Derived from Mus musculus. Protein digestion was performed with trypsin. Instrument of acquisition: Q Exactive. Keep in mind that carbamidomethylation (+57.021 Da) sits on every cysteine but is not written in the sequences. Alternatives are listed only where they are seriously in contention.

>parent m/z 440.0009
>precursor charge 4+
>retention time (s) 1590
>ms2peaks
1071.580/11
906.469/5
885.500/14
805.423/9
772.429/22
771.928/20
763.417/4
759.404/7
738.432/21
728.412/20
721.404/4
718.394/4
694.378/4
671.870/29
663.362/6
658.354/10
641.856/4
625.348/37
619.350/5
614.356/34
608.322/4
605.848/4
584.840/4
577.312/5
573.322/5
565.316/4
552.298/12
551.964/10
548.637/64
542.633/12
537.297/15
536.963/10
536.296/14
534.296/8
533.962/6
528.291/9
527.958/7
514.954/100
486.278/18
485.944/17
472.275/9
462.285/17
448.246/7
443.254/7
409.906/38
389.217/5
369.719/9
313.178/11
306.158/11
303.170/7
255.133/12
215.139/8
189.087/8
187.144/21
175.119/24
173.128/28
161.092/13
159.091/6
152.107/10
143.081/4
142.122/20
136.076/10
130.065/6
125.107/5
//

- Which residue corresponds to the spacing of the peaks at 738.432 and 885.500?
  gap=147.068; residue=phenylalanine (F); residue mass=147.068

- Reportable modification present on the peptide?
  Yes, it is modified: dimethylation on K6 and dimethylation on K11.

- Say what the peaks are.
  514.954 (y11+++) | 548.637 (y12+++) | 409.906 (y8+++) | 625.348 (y4) | 614.356 (y8++) | 671.870 (y9++) | 175.119 (y1) | 772.429 (y11++ 13C) | 187.144 (a2) | 738.432 (y5) | 728.412 (y10++) | 771.928 (y11++) | 486.278 (y10+++ 13C) | 462.285 (y3) | 485.944 (y10+++) | 885.500 (y6) | 536.296 (y7++) | 161.092 (internal-TS-CO) | 313.178 (y4++) | 1071.580 (y7) | 306.158 (y2) | 136.076 (imm Y) | 472.275 (internal-SIDK(me2)) | 528.291 (b12+++) | 369.719 (y5++) | 215.139 (b2) | 189.087 (internal-TS) | 448.246 (y9+++) | 443.254 (y6++) | 159.091 (imm W) | 663.362 (y9-NH3++) | 608.322 (y4-NH3) | 721.404 (y5-NH3) | 605.848 (y8-NH3++) | 763.417 (y11-NH3++)

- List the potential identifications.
  LTSIDK(me2)WFLYK(me2)MR 90%